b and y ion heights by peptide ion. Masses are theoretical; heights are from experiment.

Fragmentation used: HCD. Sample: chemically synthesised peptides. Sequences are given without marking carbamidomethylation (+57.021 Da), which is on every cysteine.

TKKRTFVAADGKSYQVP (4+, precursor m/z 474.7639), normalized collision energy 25
BEGIN PEAKS
* 116.07; 100 = y1
* 215.14; 7 = y2
* 230.15; 1 = b2
* 373.55; 1 = b10+++
* 431.27; 7 = b7++
* 466.79; 11 = b8++
* 502.31; 8 = b9++
* 518.62; 10 = b14+++
* 556.30; 7 = y15+++
* 559.82; 12 = b10++
* 561.31; 25 = b15+++
* 588.33; 16 = b11++
* 594.33; 32 = b16+++
* 652.38; 5 = b12++
* 695.89; 3 = b13++
* 777.43; 3 = b14++
* 841.45; 26 = b15++
* 861.53; 2 = b7
END PEAKS

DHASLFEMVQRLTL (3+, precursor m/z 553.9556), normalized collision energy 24
BEGIN PEAKS
* 132.10; 46 = y1
* 233.15; 35 = y2
* 253.09; 9 = b2
* 315.70; 9 = y5++
* 324.13; 7 = b3
* 336.16; 7 = b6++
* 365.23; 13 = y6++
* 400.68; 21 = b7++
* 430.75; 12 = y7++
* 466.20; 20 = b8++
* 502.33; 27 = y4
* 515.74; 12 = b9++
* 524.25; 23 = b5
* 630.39; 100 = y5
* 657.82; 51 = b11++
* 671.31; 34 = b6
* 714.36; 52 = b12++
* 729.46; 47 = y6
* 764.88; 34 = b13++
* 800.36; 85 = b7
* 860.50; 30 = y7
* 931.40; 49 = b8
* 1030.47; 6 = b9
END PEAKS

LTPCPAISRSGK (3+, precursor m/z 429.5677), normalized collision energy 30
BEGIN PEAKS
* 147.11; 4 = y1
* 215.14; 24 = b2
* 324.20; 1 = y6++
* 359.71; 2 = y7++
* 408.24; 41 = y8++
* 488.26; 26 = y9++
* 534.30; 9 = y5
* 536.78; 30 = y10++
* 570.80; 1 = b11++
* 587.31; 3 = y11++
* 647.38; 10 = y6
* 718.42; 11 = y7
* 815.47; 100 = y8
* 975.50; 6 = y9
END PEAKS

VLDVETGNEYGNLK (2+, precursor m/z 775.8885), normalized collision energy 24
BEGIN PEAKS
* 147.11; 15 = y1
* 213.16; 52 = b2
* 260.20; 6 = y2
* 328.19; 100 = b3
* 374.24; 6 = y3
* 427.26; 27 = b4
* 431.26; 19 = y4
* 556.30; 21 = b5
* 562.76; 6 = y10++
* 594.32; 17 = y5
* 612.30; 6 = y11++
* 669.81; 8 = y12++
* 714.37; 9 = b7
* 723.37; 13 = y6
* 726.35; 16 = y13++
* 837.41; 11 = y7
* 894.43; 61 = y8
* 957.45; 11 = b9
* 995.48; 88 = y9
* 1124.52; 71 = y10
* 1223.59; 21 = y11
* 1338.62; 57 = y12
END PEAKS

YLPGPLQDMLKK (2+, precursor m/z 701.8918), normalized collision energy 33
BEGIN PEAKS
* 147.11; 11 = y1
* 275.21; 6 = y2
* 277.15; 9 = b2
* 388.29; 2 = y3
* 431.23; 1 = b4
* 486.78; 19 = y8++
* 515.29; 12 = y9++
* 519.33; 5 = y4
* 563.82; 100 = y10++
* 620.36; 2 = y11++
* 634.36; 4 = y5
* 762.42; 5 = y6
* 875.50; 3 = y7
* 972.55; 7 = y8
* 1029.58; 10 = y9
* 1126.63; 22 = y10
END PEAKS

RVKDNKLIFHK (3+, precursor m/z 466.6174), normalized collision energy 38
BEGIN PEAKS
* 147.11; 53 = y1
* 250.15; 4 = b4++
* 256.18; 18 = b2
* 284.17; 59 = y2
* 307.17; 4 = b5++
* 371.22; 25 = b6++
* 384.27; 16 = b3
* 427.76; 23 = b7++
* 431.24; 39 = y3
* 484.31; 9 = b8++
* 499.30; 100 = b4
* 544.32; 30 = y4
* 613.34; 46 = b5
* 626.37; 7 = b10++
* 657.41; 33 = y5
* 741.44; 21 = b6
* 854.52; 12 = b7
* 967.60; 7 = b8
* 1114.67; 5 = b9
END PEAKS

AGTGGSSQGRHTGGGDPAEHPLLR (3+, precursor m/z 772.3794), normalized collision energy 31
BEGIN PEAKS
* 175.12; 14 = y1
* 230.11; 7 = b3
* 318.20; 6 = y5++
* 466.77; 72 = y8++
* 498.34; 47 = y4
* 524.28; 4 = y9++
* 549.26; 12 = b12++
* 577.77; 13 = b13++
* 606.28; 7 = b14++
* 635.40; 32 = y5
* 660.34; 6 = y13++
* 692.30; 59 = b16++
* 728.87; 8 = y14++
* 764.44; 12 = y6
* 835.43; 26 = y16++
* 840.87; 13 = b19++
* 859.40; 9 = b10
* 899.46; 9 = y17++
* 909.40; 6 = b20++
* 932.53; 100 = y8
* 942.97; 19 = y18++
* 986.49; 16 = y19++
* 996.46; 6 = b11
* 1015.00; 23 = y20++
* 1043.51; 28 = y21++
* 1094.04; 5 = y22++
* 1097.51; 9 = b12
* 1154.53; 14 = b13
* 1161.60; 6 = y11
* 1218.62; 14 = y12
* 1319.67; 7 = y13
* 1383.60; 27 = b16
END PEAKS

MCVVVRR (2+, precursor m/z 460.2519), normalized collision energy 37
BEGIN PEAKS
* 175.12; 100 = y1
* 265.18; 4 = y4++
* 292.08; 59 = b2
* 314.72; 12 = y5++
* 331.22; 6 = y2
* 391.15; 23 = b3
* 394.73; 48 = y6++
* 430.29; 10 = y3
* 490.22; 6 = b4
* 529.36; 19 = y4
* 628.43; 19 = y5
* 745.38; 6 = b6
* 788.46; 10 = y6
END PEAKS

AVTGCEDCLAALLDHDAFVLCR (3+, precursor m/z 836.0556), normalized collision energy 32
BEGIN PEAKS
* 171.11; 100 = b2
* 175.12; 68 = y1
* 329.18; 10 = b4
* 448.23; 27 = y3
* 509.25; 25 = y8++
* 623.31; 12 = y10++
* 679.85; 31 = y11++
* 694.37; 31 = y5
* 715.37; 32 = y12++
* 750.89; 39 = y13++
* 765.41; 28 = y6
* 807.43; 34 = y14++
* 880.43; 38 = y7
* 887.44; 40 = y15++
* 944.96; 52 = y16++
* 1009.48; 41 = y17++
* 1017.49; 43 = y8
* 1089.49; 17 = y18++
* 1118.00; 34 = y19++
* 1132.52; 40 = y9
* 1168.53; 43 = y20++
* 1245.60; 43 = y10
* 1358.69; 33 = y11
* 1429.73; 40 = y12
* 1500.76; 26 = y13
END PEAKS

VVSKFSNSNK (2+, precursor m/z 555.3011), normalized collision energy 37
BEGIN PEAKS
* 147.11; 92 = y1
* 199.14; 49 = b2
* 261.16; 22 = y2
* 286.18; 8 = b3
* 348.19; 11 = y3
* 412.72; 11 = y7++
* 456.23; 25 = y8++
* 462.23; 12 = y4
* 505.77; 14 = y9++
* 549.26; 42 = y5
* 696.33; 91 = y6
* 824.43; 23 = y7
* 911.46; 100 = y8
* 1010.53; 14 = y9
END PEAKS

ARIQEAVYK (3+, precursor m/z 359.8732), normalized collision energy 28
BEGIN PEAKS
* 147.11; 46 = y1
* 205.13; 3 = y3++
* 228.15; 53 = b2
* 235.15; 18 = b4++
* 240.64; 2 = y4++
* 299.67; 5 = b5++
* 310.18; 100 = y2
* 341.23; 33 = b3
* 409.24; 38 = y3
* 469.29; 48 = b4
* 480.28; 40 = y4
* 503.79; 2 = y8++
* 598.33; 40 = b5
* 609.32; 16 = y5
* 669.37; 10 = b6
* 737.38; 2 = y6
* 768.44; 1 = b7
END PEAKS